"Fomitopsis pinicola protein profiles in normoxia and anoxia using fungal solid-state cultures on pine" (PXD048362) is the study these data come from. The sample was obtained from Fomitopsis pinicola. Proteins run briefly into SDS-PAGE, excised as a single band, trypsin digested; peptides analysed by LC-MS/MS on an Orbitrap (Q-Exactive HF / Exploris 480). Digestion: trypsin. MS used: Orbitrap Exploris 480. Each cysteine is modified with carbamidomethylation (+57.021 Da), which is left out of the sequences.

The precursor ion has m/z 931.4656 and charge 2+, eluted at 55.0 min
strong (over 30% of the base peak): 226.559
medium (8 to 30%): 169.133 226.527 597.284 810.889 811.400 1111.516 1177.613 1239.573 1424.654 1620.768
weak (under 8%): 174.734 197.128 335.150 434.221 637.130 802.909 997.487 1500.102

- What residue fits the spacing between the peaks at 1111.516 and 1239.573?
  Observed difference: 128.057. Matching residue: glutamine (Q). Residue mass: 128.059.

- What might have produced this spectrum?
  GALPVGQQNGETLYVCR (0.99)

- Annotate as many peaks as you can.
  169.13 internal-PV-CO
197.13 internal-PV
335.15 y2
434.22 y3
597.28 y4
810.89 y14++
811.40 y6
997.49 y8
1111.52 y9
1239.57 y10
1424.65 y12
1620.77 y14

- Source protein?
  Chitin-binding type-3 domain-containing protein (FOMPIDRAFT_159093, S8EQV6, Fomitopsis schrenkii), residues 206 to 222.

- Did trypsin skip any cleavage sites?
  None present.